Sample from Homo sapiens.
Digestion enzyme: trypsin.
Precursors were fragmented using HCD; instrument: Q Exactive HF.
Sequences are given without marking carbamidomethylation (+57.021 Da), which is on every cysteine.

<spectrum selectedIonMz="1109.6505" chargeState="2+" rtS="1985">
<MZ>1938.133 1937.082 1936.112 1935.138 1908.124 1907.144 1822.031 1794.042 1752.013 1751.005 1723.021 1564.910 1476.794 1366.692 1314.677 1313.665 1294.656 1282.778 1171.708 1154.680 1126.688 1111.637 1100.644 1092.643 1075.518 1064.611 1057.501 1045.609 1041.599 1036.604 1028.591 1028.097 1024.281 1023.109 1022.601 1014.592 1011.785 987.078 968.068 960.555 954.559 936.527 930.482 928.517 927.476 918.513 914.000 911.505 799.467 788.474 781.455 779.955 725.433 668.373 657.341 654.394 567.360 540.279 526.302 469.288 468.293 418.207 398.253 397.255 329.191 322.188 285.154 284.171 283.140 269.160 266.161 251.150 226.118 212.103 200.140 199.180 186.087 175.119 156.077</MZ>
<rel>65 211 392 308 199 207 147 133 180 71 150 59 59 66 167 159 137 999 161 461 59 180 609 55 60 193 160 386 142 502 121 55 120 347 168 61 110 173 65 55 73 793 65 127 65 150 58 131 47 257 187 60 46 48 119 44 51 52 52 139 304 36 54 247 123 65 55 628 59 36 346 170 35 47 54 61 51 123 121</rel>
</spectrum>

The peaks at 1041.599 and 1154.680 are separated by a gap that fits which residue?
Observed difference: 113.081. Matching residue: leucine or isoleucine (L/I). Residue mass: 113.084.

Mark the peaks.
internal-NA 186.09 | a(2) 199.18 | internal-PN 212.10 | internal-LH 251.15 | y(2)-H2O 266.16 | internal-PNA 283.14 | y(2) 284.17 | internal-ALH 322.19 | y(3) 397.26 | y(4) 468.29 | internal-PNASVA 540.28 | y(5) 567.36 | y(6) 654.39 | y(7) 725.43 | y(14)-NH3++ 779.96 | b(7)-H2O 781.46 | y(14)++ 788.47 | b(7) 799.47 | y(9)-H2O 918.51 | b(8) 928.52 | y(9) 936.53 | b(18)++ 968.07 | b(19)-NH3++ 1028.10 | b(19)-NH3++ 13C 1028.59 | b(19)++ 1036.60 | b(9) 1041.60 | y(10) 1064.61 | p-H2O++ 1100.64 | a(10) 1126.69 | b(10) 1154.68 | b(11) 1282.78 | b(14) 1564.91 | a(16) 1723.02 | b(16) 1751.01 | a(17) 1794.04 | b(17) 1822.03 | a(18) 1907.14 | b(18) 1935.14

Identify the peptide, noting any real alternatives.
ILSTIDRELLKPNASVALHK
Posterior probability: 99%

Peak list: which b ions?
b7, b8, b9, b10, b11, b14, b16, b17, b18 and b19.

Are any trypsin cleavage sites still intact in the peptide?
The enzyme failed to cut after R7, giving a count of 1.